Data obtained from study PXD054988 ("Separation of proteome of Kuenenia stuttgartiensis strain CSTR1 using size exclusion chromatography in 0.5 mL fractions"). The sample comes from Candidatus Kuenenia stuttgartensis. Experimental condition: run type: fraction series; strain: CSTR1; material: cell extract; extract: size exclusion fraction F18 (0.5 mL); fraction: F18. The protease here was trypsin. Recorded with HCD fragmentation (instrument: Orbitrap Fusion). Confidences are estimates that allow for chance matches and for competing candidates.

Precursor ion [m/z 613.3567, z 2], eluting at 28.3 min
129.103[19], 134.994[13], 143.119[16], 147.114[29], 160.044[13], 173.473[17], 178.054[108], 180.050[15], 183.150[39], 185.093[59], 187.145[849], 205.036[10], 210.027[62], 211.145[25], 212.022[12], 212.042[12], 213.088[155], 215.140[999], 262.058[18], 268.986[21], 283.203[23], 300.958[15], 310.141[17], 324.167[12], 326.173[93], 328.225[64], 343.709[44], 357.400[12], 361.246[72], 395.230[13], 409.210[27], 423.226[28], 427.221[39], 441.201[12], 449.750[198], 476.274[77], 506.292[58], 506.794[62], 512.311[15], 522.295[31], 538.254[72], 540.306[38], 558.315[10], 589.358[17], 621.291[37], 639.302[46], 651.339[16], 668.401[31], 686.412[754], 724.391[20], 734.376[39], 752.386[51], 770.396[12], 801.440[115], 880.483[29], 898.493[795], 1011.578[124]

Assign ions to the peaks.
m/z 215.140: b2
m/z 187.145: a2
m/z 898.493: y8
m/z 686.412: y6
m/z 449.750: y8++
m/z 213.088: internal PD
m/z 1011.578: y9
m/z 801.440: y7
m/z 326.173: internal LPD
m/z 476.274: y4
m/z 361.246: y3
m/z 538.254: internal PDPID
m/z 328.225: b3
m/z 506.794: y9++ 13C
m/z 185.093: internal PD-CO
m/z 506.292: y9++
m/z 639.302: internal PDPIDT
m/z 343.709: y6++
m/z 183.150: internal LP-CO
m/z 427.221: internal PIDT
m/z 540.306: b5
m/z 668.401: y6-H2O
m/z 522.295: b5-H2O
m/z 147.114: y1
m/z 880.483: y8-H2O
m/z 423.226: internal LPDP
m/z 211.145: internal LP
m/z 129.103: y1-H2O
m/z 310.141: internal PDP
m/z 589.358: y5
m/z 512.311: a5
m/z 441.201: internal DPID

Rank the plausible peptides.
TLLPDPIDTLK
Posterior probability: 0.99
Could also be: none

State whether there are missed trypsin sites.
No.

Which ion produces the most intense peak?
m/z 215.140 represents b2, namely the first 2 residues (TL), charge 1+.

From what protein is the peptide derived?
Thiazole synthase (thiG, A0A6G7GXW0, Kuenenia stuttgartiensis), residues 125 to 135.